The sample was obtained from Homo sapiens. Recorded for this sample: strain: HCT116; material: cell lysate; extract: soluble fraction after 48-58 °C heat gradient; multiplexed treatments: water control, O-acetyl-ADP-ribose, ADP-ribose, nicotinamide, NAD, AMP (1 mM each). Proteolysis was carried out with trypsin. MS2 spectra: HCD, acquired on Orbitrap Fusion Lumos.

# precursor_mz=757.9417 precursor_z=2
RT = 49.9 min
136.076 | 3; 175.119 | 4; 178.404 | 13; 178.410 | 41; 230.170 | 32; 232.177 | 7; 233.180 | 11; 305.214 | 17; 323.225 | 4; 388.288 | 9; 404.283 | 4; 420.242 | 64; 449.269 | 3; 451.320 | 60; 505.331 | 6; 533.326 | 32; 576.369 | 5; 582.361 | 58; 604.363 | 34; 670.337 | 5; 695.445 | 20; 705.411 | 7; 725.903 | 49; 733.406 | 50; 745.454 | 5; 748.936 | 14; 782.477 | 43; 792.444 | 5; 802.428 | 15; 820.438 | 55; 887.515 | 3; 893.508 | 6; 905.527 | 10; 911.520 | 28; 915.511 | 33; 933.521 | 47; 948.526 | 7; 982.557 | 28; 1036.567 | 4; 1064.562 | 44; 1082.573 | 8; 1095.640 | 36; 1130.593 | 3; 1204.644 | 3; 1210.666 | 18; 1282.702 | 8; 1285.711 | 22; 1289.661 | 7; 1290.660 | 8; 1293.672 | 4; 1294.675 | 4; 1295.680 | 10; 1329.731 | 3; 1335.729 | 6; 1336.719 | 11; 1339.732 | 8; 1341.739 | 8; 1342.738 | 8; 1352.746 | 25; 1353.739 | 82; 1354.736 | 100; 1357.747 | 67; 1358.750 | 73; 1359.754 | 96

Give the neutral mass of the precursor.
1513.869 Da, calculated as (m/z − 1.00728) × 2.

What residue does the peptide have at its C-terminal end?
Lysine (K).

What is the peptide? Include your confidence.
(+304.21)-DLAESIMK(+304.21)
How sure: 99%
Also possible: none in contention

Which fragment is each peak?
mz,ion
451.320,y1
582.361,y2
695.445,y3
782.477,y4
911.520,y5
982.557,y6
1095.640,y7
420.242,b1
533.326,b2
604.363,b3
733.406,b4
820.438,b5
933.521,b6
1064.562,b7
893.508,y5-H2O
802.428,b5-H2O
915.511,b6-H2O
505.331,a2
576.369,a3
705.411,a4
792.444,a5
905.527,a6
1036.567,a7
748.936,p-H2O²⁺
305.214,whole tag

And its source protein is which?
L-lactate dehydrogenase A chain (LDHA, P00338), residues 258 to 265.

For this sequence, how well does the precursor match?
Error +1.1 ppm vs. calculated m/z 757.9408.

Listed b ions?
b1, b2, b3, b4, b5, b6 and b7.

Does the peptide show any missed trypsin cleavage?
None were missed.